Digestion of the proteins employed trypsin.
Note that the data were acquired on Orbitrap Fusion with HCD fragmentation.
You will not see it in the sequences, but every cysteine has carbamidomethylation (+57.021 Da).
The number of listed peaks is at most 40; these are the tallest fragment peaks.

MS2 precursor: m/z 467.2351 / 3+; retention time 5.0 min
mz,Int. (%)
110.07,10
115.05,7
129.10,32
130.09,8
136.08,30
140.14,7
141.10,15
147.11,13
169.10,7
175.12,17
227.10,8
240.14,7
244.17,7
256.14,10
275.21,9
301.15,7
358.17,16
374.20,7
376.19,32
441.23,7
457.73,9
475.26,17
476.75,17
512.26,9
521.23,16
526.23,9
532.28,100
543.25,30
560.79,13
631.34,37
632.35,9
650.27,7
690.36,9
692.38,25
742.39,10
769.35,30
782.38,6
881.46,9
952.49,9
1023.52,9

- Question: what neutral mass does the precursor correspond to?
  1398.683 Da, from (m/z − 1.00728) × 3.

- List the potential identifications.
  K(+114.04)DQGPEVGVSNR, 0.99

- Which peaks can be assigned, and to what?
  {"532.28": "y5", "376.19": "y3", "769.35": "b6", "543.25": "b4", "175.12": "y1", "475.26": "y4", "358.17": "b2", "742.39": "y7-18", "526.23": "b4-17", "227.10": "internal PE", "301.15": "internal VSN"}